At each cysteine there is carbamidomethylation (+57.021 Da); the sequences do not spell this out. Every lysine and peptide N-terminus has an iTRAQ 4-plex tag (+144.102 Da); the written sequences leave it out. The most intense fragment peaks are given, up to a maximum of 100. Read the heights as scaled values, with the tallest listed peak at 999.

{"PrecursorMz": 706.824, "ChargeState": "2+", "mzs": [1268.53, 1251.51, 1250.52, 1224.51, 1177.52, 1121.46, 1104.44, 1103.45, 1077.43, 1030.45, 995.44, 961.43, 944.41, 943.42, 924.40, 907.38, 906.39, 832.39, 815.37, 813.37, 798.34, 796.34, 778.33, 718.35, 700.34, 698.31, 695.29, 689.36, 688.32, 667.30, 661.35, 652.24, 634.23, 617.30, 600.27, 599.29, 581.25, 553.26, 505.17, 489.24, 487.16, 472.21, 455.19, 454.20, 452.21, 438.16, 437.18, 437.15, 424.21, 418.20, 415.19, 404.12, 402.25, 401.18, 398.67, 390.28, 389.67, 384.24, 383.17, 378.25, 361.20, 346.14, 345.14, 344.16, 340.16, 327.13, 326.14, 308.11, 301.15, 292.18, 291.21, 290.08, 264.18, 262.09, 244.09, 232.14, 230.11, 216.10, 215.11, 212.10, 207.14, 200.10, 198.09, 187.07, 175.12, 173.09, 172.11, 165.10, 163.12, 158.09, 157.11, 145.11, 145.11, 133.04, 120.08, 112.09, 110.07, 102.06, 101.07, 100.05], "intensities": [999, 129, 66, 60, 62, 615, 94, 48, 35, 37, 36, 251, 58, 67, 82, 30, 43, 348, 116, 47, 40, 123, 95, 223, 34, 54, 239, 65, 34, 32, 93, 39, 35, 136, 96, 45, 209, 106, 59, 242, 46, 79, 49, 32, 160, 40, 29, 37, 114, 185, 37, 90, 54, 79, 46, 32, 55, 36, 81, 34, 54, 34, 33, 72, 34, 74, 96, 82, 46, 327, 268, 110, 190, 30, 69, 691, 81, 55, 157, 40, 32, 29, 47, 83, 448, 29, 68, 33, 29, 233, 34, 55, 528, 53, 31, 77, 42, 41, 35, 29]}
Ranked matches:
1. FCENTQAGEGR, probability 90%
PTMs: only the fixed ones
Monoisotopic mass: 1411.6272 Da
Intensity explained: 72%
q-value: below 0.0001
Taxon: Mus musculus
Ions assigned:
| m/z | ion |
|---|---|
| 101.07 | immonium Q |
| 102.06 | immonium E |
| 112.09 | immonium R-NH3 |
| 120.08 | immonium F |
| 133.04 | immonium C(cam) |
| 145.11 | tag ion |
| 157.11 | y1-H2O |
| 158.09 | y1-NH3 |
| 172.11 | int. QA-CO |
| 175.12 | y1 |
| 187.07 | int. GE |
| 198.09 | int. NT-H2O |
| 200.10 | int. QA |
| 212.10 | int. TQ-H2O |
| 215.11 | y2-NH3 |
| 216.10 | int. NT |
| 230.11 | int. TQ |
| 232.14 | y2 |
| 244.09 | int. EN |
| 262.09 | int. CE-CO |
| 264.18 | a1 |
| 290.08 | int. CE |
| 292.18 | b1 |
| 301.15 | int. TQA |
| 327.13 | int. ENT-H2O |
| 344.16 | y3-NH3 |
| 345.14 | int. ENT |
| 401.18 | y4-NH3 |
| 404.12 | int. CEN |
| 415.19 | int. NTQA |
| 418.20 | y4 |
| 424.21 | a2 |
| 452.21 | b2 |
| 472.21 | y5-NH3 |
| 489.24 | y5 |
| 505.17 | int. CENT |
| 553.26 | a3 |
| 581.25 | b3 |
| 599.29 | y6-H2O |
| 600.27 | y6-NH3 |
| 617.30 | y6 |
| 667.30 | a4 |
| 695.29 | b4 |
| 698.31 | precursor-NH3++ |
| 700.34 | y7-H2O |
| 718.35 | y7 |
| 778.33 | b5-H2O |
| 796.34 | b5 |
| 815.37 | y8-NH3 |
| 832.39 | y8 |
| 906.39 | b6-H2O |
| 907.38 | b6-NH3 |
| 924.40 | b6 |
| 943.42 | y9-H2O |
| 944.41 | y9-NH3 |
| 961.43 | y9 |
| 995.44 | b7 |
| 1103.45 | y10-H2O |
| 1104.44 | y10-NH3 |
| 1121.46 | y10 |

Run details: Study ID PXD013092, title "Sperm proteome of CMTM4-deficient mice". This one is from Mus musculus. Sample conditions: material: sperm; itraq mix: Cmtm4 knockout and wild type. Digestion of the proteins employed trypsin. The spectra were recorded on Q Exactive.